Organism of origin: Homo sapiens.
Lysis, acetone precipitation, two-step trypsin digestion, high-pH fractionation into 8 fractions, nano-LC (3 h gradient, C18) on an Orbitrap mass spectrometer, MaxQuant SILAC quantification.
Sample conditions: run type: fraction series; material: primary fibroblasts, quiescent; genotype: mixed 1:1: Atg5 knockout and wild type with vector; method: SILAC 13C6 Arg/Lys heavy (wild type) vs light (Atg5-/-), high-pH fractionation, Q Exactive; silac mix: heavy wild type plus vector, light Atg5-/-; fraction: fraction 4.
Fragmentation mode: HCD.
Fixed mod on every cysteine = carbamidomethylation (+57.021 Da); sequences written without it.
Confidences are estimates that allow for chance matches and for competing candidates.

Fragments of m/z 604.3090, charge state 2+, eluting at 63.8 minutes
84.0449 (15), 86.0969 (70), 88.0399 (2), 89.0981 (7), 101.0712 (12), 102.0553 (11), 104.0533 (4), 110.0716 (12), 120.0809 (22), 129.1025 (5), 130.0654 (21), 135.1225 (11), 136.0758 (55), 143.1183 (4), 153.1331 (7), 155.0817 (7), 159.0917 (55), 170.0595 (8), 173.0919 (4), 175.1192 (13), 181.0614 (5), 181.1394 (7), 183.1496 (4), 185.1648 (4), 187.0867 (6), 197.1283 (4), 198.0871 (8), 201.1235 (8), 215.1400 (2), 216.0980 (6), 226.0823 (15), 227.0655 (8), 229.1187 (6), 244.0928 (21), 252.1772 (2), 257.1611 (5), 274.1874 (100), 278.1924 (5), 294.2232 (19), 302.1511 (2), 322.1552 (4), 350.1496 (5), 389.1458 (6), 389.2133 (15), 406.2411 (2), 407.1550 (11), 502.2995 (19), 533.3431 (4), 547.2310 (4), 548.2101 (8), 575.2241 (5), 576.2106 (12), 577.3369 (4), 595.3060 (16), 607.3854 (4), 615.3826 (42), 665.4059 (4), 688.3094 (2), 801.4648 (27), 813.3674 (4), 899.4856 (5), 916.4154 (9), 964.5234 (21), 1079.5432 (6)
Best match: QDYWLIDVR, 99%
Molecular formula: C56H82N14O16 | Monoisotopic mass: 1206.6033 Da | Matched intensity: 72% | Backbone bonds with an ion: 8 of 8 | Species: Homo sapiens | Observed mass: 1206.603 Da | Order taken from the database: none
Peak annotations: y(1) 175.1192, y(2) 274.1874, y(3) 389.2133, y(4) 502.2995, y(5) 615.3826, y(6) 801.4648, y(7) 964.5234, y(8) 1079.5432, b(2) 244.0928, b(3) 407.1550, y(2)-NH3 257.1611, b(2)-H2O 226.0823, b(2)-NH3 227.0655, b(3)-H2O 389.1458, b(4)-H2O 575.2241, b(4)-NH3 576.2106, b(5)-H2O 688.3094, b(7)-H2O 916.4154, a(1) 101.0712, a(2) 216.0980, precursor-H2O^2 595.3060, int ID-CO 201.1235, int ID 229.1187, int YW-CO 322.1552, int YW 350.1496, immonium Q-NH3 84.0449, immonium L/I 86.0969, immonium D 88.0399, immonium Y 136.0758, immonium W 159.0917